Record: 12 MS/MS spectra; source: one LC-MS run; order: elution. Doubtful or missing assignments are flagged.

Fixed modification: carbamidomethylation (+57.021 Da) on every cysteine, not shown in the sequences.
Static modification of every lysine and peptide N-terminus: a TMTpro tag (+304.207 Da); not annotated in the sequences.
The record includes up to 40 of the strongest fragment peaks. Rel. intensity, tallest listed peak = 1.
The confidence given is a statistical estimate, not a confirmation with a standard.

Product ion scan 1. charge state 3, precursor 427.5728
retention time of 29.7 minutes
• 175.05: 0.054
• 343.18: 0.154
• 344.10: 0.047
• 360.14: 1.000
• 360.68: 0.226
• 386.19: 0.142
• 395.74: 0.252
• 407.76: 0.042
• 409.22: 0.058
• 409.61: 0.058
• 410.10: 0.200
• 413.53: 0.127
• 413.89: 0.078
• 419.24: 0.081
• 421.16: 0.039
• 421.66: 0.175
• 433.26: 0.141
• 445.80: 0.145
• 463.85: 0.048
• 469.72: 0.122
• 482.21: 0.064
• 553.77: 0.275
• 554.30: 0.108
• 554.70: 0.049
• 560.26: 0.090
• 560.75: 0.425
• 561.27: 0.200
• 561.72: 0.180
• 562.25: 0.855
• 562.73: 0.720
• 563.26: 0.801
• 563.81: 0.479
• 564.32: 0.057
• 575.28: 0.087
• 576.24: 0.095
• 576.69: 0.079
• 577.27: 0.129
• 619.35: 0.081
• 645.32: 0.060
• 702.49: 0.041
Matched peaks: no assignments
Suggested sequence: no reliable match

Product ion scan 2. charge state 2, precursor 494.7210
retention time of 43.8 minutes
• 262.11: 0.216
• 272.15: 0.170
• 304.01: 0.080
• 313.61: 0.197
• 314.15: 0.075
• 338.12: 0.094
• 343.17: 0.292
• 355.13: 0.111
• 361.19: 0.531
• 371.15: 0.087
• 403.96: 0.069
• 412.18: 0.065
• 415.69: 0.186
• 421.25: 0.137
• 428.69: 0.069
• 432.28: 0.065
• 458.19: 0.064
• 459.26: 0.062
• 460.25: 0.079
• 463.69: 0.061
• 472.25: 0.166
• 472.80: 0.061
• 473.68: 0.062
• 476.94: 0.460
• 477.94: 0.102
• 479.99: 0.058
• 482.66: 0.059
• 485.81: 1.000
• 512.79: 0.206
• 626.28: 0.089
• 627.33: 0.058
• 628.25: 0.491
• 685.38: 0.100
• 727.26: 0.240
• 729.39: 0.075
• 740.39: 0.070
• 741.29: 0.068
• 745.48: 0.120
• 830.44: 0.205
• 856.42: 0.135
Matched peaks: no assignments
Suggested sequence: no reliable match

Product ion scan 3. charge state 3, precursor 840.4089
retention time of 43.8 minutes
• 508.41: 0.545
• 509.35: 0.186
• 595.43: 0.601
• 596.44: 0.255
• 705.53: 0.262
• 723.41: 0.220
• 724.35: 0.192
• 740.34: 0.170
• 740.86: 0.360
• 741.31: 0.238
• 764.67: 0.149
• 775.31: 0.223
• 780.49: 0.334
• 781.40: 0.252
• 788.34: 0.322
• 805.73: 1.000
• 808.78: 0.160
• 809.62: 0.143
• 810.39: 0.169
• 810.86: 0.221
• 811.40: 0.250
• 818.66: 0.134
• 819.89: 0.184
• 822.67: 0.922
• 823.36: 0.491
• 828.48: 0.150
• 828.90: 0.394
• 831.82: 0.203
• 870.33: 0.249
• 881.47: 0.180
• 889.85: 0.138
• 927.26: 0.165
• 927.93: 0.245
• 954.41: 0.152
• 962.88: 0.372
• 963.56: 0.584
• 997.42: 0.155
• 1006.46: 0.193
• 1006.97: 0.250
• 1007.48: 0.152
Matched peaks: no assignments
Suggested sequence: not identified

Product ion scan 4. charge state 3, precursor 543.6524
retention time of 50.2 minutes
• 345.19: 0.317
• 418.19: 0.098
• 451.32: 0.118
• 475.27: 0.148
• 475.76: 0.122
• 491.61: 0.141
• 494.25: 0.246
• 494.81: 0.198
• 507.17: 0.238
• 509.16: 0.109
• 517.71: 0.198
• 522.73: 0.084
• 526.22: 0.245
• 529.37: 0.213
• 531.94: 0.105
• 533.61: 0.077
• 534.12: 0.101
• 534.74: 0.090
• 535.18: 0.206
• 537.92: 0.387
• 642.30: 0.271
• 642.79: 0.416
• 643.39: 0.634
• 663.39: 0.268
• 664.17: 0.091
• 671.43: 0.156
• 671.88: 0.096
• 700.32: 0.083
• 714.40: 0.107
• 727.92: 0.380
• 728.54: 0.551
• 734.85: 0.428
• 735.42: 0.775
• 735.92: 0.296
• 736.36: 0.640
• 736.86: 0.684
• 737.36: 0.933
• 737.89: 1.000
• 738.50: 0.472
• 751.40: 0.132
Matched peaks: no assignments
Suggested sequence: no peptide assigned

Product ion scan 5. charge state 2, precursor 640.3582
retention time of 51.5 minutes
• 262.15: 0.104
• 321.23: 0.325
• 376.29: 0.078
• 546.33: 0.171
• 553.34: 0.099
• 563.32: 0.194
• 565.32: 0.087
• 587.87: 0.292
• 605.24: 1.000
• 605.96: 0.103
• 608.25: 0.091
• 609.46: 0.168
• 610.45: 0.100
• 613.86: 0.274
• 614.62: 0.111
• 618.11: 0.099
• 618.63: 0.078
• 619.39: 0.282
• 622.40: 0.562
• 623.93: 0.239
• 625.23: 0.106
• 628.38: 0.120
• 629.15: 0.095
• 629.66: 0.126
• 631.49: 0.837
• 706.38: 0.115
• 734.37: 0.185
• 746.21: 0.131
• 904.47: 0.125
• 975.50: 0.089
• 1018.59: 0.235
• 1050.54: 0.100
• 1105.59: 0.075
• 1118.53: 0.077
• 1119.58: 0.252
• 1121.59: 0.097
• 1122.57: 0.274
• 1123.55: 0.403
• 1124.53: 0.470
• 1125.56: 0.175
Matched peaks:
  376.29 b(1)
  546.33 b(3)
  625.23 b(4)-H2O
  631.49 parent-H2O++
  734.37 y(7)
  904.47 y(9)
  1105.59 b(9)
Suggested sequence: AGLPAYGGNR
Chance of being right: 0.50
Competing matches: something unlisted, probability 0.50

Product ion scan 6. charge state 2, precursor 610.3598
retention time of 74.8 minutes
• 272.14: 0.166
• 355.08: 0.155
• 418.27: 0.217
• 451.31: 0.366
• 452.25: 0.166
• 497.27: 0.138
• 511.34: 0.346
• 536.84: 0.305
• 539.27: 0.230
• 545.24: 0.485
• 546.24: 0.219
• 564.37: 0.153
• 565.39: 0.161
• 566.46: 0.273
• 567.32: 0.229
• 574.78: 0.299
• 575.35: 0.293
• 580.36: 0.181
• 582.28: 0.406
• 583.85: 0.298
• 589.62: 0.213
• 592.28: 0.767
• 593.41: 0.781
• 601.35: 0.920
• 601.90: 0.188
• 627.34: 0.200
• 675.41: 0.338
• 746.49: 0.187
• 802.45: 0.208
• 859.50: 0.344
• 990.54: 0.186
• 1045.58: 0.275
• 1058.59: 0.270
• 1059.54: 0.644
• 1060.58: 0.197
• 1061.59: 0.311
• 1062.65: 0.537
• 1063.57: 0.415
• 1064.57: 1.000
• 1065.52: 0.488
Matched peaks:
  418.27 b(1)
  545.24 y(4)
  601.35 parent-H2O++
  675.41 b(3)
  746.49 b(4)
  802.45 y(6)
  859.50 b(5)
  1045.58 b(6)
Suggested sequence: LQEALWR
Chance of being right: 0.85
Competing matches: something unlisted, probability 0.15
Mods: only the fixed ones
Monoisotopic mass: 1218.7045 Da
From protein: L-carnitine dehydrogenase (KY5_7002, A0A291QJM5)
Stretches of unproven order: Q2-E3

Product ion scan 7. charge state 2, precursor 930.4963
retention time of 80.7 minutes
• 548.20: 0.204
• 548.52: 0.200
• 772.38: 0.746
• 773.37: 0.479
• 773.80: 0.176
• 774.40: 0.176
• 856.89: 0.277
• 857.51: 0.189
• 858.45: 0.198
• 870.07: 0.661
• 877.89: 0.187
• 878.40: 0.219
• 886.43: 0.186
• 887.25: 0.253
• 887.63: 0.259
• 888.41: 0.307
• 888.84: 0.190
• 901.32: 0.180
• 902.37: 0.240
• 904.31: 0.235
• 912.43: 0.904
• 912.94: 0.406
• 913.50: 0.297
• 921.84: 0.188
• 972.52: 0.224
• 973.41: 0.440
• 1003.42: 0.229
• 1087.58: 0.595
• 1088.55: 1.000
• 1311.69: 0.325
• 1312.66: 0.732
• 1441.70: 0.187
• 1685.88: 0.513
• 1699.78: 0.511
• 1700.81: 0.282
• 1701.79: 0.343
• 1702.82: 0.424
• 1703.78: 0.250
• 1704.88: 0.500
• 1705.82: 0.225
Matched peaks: no assignments
Suggested sequence: not identified

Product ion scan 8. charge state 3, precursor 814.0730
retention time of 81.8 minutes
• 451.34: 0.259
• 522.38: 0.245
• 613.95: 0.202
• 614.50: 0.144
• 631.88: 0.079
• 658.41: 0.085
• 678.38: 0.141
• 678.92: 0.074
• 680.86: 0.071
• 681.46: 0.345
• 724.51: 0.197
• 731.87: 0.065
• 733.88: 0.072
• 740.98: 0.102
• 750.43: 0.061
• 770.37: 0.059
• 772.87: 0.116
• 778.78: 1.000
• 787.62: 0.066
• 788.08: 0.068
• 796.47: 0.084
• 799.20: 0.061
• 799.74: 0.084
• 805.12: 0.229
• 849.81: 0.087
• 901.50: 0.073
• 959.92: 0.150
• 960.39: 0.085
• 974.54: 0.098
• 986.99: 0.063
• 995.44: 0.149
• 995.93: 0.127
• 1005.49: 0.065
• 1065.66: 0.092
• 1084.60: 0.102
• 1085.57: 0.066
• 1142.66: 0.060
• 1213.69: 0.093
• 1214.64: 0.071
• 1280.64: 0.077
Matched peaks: no assignments
Suggested sequence: no confident match

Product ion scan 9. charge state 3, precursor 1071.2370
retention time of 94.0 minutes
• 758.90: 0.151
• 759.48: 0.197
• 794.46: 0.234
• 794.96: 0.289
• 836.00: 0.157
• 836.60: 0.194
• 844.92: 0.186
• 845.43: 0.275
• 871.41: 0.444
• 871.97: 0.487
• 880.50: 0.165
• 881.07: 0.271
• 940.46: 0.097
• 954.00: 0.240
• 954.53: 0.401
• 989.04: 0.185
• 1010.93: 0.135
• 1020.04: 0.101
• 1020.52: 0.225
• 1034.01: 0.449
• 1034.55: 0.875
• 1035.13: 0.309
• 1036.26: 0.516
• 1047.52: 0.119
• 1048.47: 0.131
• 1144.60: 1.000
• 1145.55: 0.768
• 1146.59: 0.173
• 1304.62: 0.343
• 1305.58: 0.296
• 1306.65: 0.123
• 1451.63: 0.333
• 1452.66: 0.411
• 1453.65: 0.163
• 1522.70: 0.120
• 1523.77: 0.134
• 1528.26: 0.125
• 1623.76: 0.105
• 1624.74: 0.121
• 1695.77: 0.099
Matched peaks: no assignments
Suggested sequence: no confident match

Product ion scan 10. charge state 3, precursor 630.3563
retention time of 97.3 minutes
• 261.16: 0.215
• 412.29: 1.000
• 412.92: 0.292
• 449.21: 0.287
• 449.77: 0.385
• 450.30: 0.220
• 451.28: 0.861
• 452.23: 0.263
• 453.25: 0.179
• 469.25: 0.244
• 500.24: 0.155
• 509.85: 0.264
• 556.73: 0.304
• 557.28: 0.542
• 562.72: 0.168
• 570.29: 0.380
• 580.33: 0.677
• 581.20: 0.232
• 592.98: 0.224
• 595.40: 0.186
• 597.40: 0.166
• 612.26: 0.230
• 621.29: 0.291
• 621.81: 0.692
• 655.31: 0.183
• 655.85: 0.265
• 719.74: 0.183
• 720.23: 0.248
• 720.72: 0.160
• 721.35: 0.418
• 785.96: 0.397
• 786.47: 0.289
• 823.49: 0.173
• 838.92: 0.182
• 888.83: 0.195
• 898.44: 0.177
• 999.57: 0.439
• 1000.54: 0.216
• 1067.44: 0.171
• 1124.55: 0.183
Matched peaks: no assignments
Suggested sequence: no peptide assigned

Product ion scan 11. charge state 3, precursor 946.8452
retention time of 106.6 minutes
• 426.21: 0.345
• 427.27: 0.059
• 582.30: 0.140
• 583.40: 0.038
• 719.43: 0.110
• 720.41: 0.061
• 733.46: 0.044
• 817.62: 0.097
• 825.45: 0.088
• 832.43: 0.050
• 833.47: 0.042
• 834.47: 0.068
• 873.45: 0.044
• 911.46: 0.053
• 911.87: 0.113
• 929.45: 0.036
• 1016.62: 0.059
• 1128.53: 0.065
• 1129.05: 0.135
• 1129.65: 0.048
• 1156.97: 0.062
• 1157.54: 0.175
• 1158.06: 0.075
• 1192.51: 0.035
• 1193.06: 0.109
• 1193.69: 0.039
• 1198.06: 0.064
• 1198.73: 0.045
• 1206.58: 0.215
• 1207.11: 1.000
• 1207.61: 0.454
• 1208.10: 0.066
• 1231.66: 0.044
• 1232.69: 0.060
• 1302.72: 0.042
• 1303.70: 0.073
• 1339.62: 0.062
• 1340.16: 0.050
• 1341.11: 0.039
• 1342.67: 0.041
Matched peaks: no assignments
Suggested sequence: unidentified

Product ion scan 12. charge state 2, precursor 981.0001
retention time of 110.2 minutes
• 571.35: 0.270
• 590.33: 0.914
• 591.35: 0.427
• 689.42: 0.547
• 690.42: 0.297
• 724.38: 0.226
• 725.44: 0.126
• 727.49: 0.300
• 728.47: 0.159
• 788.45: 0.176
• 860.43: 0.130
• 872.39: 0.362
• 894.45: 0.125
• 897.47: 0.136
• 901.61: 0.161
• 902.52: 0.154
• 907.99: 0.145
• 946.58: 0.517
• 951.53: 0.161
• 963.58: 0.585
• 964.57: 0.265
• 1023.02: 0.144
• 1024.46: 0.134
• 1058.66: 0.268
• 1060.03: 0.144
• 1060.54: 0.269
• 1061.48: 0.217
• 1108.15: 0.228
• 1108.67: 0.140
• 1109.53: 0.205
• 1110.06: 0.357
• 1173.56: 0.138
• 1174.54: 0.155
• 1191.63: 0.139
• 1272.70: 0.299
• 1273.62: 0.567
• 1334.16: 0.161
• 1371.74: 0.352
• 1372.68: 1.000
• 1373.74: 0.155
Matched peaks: no assignments
Suggested sequence: unidentified

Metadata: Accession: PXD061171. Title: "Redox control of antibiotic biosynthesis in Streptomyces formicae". The sample derives from Streptomyces formicae. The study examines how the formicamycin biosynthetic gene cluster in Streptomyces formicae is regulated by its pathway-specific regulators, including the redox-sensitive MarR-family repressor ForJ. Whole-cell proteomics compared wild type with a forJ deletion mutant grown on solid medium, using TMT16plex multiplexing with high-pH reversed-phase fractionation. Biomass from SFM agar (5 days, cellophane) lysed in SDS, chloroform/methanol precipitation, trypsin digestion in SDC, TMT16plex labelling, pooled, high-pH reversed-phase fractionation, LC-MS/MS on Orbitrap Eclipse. The peptides result from digestion with trypsin. Acquired on Orbitrap Eclipse with CID. Low-resolution MS/MS; allow 0.5 m/z on fragment masses.